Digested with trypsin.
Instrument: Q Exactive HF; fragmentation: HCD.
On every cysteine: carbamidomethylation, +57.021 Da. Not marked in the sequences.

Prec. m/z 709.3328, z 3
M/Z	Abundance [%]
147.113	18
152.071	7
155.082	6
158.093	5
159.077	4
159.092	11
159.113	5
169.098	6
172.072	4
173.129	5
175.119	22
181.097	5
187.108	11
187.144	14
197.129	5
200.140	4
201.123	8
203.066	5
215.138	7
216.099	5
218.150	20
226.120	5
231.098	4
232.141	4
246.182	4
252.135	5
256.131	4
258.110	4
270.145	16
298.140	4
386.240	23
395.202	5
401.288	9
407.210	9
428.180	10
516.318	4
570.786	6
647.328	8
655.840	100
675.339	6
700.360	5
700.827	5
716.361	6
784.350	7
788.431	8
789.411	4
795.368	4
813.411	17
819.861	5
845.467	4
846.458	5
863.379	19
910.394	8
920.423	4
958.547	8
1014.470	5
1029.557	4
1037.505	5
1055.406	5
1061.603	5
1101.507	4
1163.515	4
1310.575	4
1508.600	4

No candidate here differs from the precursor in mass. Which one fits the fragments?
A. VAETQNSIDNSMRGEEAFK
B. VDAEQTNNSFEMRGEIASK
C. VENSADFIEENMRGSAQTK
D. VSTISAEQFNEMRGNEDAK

Choice D, VSTISAEQFNEMRGNEDAK.

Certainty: confident, 99%
Interpreted peaks: 218.150 is y2, 863.379 is y15 2+, 147.113 is y1, 270.145 is b3-H2O, 187.108 is b2, 201.123 is y2-NH3, 784.350 is y13 2+, 169.098 is b2-H2O, 159.113 is a2, 819.861 is y14 2+, 395.202 is y7 2+, 920.423 is y8, 1163.515 is y10, 1310.575 is y11, 200.140 is y2-H2O